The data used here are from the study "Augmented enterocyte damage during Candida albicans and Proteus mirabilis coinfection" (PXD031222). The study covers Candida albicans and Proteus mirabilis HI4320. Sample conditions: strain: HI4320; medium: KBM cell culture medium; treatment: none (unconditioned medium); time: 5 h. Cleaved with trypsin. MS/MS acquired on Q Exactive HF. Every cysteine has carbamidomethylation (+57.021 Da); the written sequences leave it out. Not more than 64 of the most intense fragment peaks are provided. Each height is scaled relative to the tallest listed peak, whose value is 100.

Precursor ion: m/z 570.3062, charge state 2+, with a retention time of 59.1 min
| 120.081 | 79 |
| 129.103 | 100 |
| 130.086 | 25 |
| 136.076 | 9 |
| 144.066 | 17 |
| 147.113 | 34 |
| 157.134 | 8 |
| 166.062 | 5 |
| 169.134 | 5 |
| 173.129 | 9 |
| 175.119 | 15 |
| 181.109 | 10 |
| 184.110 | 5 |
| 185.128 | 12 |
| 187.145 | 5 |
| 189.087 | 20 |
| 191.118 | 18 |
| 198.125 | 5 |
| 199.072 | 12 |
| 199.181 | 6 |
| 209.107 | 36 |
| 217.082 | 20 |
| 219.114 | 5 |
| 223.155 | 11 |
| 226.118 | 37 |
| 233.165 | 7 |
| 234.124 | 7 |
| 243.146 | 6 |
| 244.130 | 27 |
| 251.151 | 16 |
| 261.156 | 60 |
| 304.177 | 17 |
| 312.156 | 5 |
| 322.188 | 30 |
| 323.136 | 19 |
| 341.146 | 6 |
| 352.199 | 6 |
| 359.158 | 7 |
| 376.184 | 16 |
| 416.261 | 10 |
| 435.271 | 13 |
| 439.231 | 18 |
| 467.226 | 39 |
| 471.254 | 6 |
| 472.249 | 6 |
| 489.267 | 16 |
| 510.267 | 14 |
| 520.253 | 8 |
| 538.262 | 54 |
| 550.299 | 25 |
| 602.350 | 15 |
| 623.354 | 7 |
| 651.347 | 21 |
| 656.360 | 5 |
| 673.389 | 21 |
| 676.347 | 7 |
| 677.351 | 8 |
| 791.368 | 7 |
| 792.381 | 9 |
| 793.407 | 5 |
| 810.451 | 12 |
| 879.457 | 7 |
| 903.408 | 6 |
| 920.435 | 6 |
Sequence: DTLHALLDNK
Est. probability: 99%
Modifications: none
Elemental formula: C49H82N14O17
Precursor error: -0.3 ppm
Backbone bonds with an ion: 8 of 9
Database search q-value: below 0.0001
Protein match: Glutamate 5-kinase (proB, B4EUV0)
Location: 119-128
Peak assignments:
y1-H2O	129.103
y2	261.156
b5	538.262
b4	467.226
y1	147.113
internal LHA	322.188
y2-NH3	244.130
y1-NH3	130.086
b6	651.347
y6	673.389
a2	189.087
b2	217.082
a4	439.231
internal LH	251.151
y4	489.267
y3	376.184
y5	602.350
a5	510.267
internal LHAL	435.271
y7	810.451
internal AL	185.128
b2-H2O	199.072
internal LH-CO	223.155
b5-H2O	520.253
internal AL-CO	157.134
b8	879.457
a6	623.354
y3-NH3	359.158
internal TLH	352.199
y2-H2O	243.146
y4-H2O	471.254
b3-H2O	312.156
y6-NH3	656.360